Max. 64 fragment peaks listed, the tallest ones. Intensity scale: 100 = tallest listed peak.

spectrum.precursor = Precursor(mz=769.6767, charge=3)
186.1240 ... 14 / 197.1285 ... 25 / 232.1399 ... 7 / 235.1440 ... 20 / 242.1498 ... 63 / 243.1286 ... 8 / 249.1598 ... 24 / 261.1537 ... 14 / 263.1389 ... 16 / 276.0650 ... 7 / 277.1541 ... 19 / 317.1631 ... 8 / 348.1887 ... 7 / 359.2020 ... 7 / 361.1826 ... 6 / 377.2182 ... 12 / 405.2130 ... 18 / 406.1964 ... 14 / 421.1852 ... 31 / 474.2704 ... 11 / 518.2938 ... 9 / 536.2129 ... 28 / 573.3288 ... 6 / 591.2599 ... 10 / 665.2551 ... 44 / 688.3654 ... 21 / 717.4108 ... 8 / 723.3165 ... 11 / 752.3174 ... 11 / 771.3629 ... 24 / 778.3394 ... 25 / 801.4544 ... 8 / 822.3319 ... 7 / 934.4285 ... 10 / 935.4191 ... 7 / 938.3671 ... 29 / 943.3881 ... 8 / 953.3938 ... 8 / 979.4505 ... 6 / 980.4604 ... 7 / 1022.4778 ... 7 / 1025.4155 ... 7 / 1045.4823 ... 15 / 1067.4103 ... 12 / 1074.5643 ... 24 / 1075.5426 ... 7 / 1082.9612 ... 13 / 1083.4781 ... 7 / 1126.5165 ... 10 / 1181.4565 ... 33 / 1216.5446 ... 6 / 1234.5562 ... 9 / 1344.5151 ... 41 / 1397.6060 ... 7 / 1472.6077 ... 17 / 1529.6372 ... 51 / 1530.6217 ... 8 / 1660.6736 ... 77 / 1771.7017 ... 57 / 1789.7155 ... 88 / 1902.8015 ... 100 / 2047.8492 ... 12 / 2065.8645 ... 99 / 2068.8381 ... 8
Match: AAVYLEMGKYNEC[Carbamidomethyl]IEDC[Carbamidomethyl]NK
Estimated probability: 99%
Modifications: carbamidomethylation on C13 and carbamidomethylation on C17
Elemental formula: C97H151N25O34S3
Precursor error: +2.8 ppm
Bond coverage: 16 of 18
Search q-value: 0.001
Measured neutral mass: 2306.008 Da
Order not shown by the fragments: N18-K19
What each peak is:
186.1240,int(GK)
235.1440,int(VY-CO)
242.1498,b(3)
249.1598,int(YL-CO)
261.1537,y(2)
263.1389,int(VY)
276.0650,int(DC[Carbamidomethyl])
277.1541,int(YL)
317.1631,int(MGK)
377.2182,a(4)
405.2130,b(4)
406.1964,int(YLE)
421.1852,y(3)
518.2938,b(5)
536.2129,y(4)
665.2551,y(5)
778.3394,y(6)
822.3319,y(13)-NH3 2+
938.3671,y(7)
943.3881,y(15)-NH3 2+
1067.4103,y(8)
1082.9612,y(17) 2+
1181.4565,y(9)
1344.5151,y(10)
1472.6077,y(11)
1529.6372,y(12)
1660.6736,y(13)
1771.7017,y(14)-H2O
1789.7155,y(14)
1902.8015,y(15)
2047.8492,y(16)-H2O
2065.8645,y(16)

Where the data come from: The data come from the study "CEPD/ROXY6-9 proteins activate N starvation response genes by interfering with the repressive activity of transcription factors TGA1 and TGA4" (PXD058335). The analysed material came from Arabidopsis thaliana. Recorded for this sample: strain: Col-0; material: root; treatment: biotin 150 µM, 1 h; extract: streptavidin pull-down of biotinylated proteins. Peptides were generated by digestion with trypsin. Spectra were acquired on Q Exactive HF. The peak lists were processed by MaxQuant, which moves fragments of known charge to their 1+ m/z.